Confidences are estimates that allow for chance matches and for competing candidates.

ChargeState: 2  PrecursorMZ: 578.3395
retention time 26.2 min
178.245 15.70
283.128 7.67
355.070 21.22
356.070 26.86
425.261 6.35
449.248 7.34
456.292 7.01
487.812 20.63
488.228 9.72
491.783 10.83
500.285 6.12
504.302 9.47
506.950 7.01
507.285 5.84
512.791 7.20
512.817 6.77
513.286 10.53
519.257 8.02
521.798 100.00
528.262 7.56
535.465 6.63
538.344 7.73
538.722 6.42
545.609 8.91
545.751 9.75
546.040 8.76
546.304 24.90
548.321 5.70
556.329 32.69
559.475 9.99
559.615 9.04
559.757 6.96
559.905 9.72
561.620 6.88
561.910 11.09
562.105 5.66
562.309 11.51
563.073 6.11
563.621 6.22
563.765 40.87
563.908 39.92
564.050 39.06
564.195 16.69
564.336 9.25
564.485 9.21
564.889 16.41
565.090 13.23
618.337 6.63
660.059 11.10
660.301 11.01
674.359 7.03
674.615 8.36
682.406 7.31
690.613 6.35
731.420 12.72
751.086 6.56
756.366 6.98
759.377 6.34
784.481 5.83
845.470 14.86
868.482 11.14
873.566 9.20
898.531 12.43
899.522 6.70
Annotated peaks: 731.42 b6; 898.53 y7; 868.48 b7; 519.26 b4; 538.34 y4; 512.79 b8++; 618.34 b5; 425.26 y3; 784.48 y6
Proposed peptides: {"TRNFVIHRL": 0.90}
PTMs: none
Chemical formula: C52H86N18O12
Calculated mass: 1154.6673 Da
Error: -2.4 ppm
Share of listed intensity explained: 9%
Protein match: Rho guanine nucleotide exchange factor 2 (ARHGEF2, Q92974)
Protein positions: 310-318
Species: Homo sapiens
Measured neutral mass: 1154.664 Da
Stretches of unproven order: T1-R2

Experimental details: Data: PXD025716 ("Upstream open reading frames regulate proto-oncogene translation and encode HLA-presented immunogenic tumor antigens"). Sample from Homo sapiens. Experimental condition: material: CD34-enriched hematopoietic progenitor cells from mobilized blood; clinical group: benign (no hematological malignancy); extract: HLA class I peptides (W6/32 immunoaffinity); method: nano-LC-MS/MS, Orbitrap Fusion Lumos, CID, positive. Protease: none. Peptides were fragmented with CID.